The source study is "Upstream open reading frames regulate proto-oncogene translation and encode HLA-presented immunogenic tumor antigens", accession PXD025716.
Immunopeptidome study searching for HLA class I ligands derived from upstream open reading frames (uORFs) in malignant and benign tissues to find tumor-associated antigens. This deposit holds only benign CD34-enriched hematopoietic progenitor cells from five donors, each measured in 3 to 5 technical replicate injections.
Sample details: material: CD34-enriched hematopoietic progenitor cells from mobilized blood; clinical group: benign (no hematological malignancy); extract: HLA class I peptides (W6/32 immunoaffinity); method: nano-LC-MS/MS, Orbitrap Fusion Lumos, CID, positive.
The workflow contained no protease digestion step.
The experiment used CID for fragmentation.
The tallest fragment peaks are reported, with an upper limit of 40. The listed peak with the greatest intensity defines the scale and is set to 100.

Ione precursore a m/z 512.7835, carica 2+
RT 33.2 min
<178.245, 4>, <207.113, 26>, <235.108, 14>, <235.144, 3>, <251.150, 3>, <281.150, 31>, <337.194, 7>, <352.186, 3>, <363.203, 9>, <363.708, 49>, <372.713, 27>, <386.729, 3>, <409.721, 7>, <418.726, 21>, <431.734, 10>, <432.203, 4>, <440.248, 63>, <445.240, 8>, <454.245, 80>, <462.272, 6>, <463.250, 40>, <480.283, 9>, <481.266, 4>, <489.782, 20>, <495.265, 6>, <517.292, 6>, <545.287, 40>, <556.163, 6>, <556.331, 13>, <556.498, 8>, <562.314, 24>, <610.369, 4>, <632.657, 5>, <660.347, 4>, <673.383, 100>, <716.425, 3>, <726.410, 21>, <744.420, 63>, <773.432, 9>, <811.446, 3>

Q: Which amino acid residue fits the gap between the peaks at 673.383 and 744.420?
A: A gap of 71.037 fits alanine (A), residue mass 71.037.

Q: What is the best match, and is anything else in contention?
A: {"GRMSIKAYV": 0.99}

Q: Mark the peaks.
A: 207.113 -> int(AY-CO); 235.108 -> int(AY); 281.150 -> y2; 337.194 -> b6^2; 352.186 -> y3; 363.203 -> int(KAY); 363.708 -> b7-H2O^2; 372.713 -> b7^2; 432.203 -> b4; 445.240 -> b8-H2O^2; 454.245 -> b8^2; 462.272 -> y4-H2O; 480.283 -> y4; 517.292 -> a5; 545.287 -> b5; 673.383 -> b6; 716.425 -> a7; 726.410 -> b7-H2O; 744.420 -> b7; 811.446 -> y7

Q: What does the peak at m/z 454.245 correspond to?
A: The ion observed at m/z 454.245 is b8^2. It represents the first 8 residues (GRMSIKAY), charge 2+.

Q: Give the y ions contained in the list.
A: y2, y3, y4 and y7.

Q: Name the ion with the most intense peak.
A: For m/z 673.383, the assignment is b6: the first 6 residues (GRMSIK), charge 1+.

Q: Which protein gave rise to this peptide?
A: Eukaryotic translation initiation factor 3 subunit F (EIF3F, O00303), residues 209 to 217.